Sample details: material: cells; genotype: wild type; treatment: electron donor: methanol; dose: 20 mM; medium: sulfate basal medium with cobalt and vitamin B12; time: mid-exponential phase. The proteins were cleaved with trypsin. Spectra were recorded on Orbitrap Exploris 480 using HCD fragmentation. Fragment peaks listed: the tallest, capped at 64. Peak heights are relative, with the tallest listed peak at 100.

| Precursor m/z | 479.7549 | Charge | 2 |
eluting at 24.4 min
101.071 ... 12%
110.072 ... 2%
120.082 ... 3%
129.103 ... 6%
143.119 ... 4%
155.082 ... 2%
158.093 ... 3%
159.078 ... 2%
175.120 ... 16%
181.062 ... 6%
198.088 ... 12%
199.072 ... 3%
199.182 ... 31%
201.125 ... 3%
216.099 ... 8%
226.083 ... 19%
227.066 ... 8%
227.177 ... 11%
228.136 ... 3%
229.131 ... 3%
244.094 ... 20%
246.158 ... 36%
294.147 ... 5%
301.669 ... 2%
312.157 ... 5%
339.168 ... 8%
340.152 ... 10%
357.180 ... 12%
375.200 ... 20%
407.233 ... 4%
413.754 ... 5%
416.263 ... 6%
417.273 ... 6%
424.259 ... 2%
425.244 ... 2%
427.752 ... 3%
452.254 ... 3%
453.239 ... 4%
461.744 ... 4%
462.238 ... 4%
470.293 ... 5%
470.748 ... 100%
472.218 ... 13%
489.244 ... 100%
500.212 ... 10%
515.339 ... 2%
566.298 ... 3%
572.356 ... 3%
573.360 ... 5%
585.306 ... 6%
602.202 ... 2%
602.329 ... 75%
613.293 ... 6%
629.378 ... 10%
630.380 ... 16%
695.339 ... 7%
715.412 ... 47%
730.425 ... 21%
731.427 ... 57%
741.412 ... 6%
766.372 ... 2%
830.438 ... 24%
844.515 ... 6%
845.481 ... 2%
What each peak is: y1 +R 175.120 | y2 +A 246.158 | y3 +E 375.200 | y4 +N 489.244 | y5 +L 602.329 | y5++ 301.669 | y6 +L 715.412 | y7 +D 830.438 | b2 +QD 244.094 | b3 +L 357.180 | y1-NH3 158.093 | y2-NH3 229.131 | y4-NH3 472.218 | y5-NH3 585.306 | b2-H2O 226.083 | b2-NH3 227.066 | b3-H2O 339.168 | b3-NH3 340.152 | b4-H2O 452.254 | b4-NH3 453.239 | b5-H2O 566.298 | b6-H2O 695.339 | b7-H2O 766.372 | a1 101.071 | a2 216.099 | p-H2O++ 470.748 | internal LL-CO 199.182 | internal LL 227.177 | internal LN 228.136
Proposed sequence: QDLLNEAR
Certainty: secure
Close rivals: nothing close
Molecular formula: C39H67N13O15 | Calculated monoisotopic mass: 957.4880 Da | Precursor mass error: +7.6 ppm | Share of listed intensity explained: 72% | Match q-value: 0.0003 | Order taken from the database: none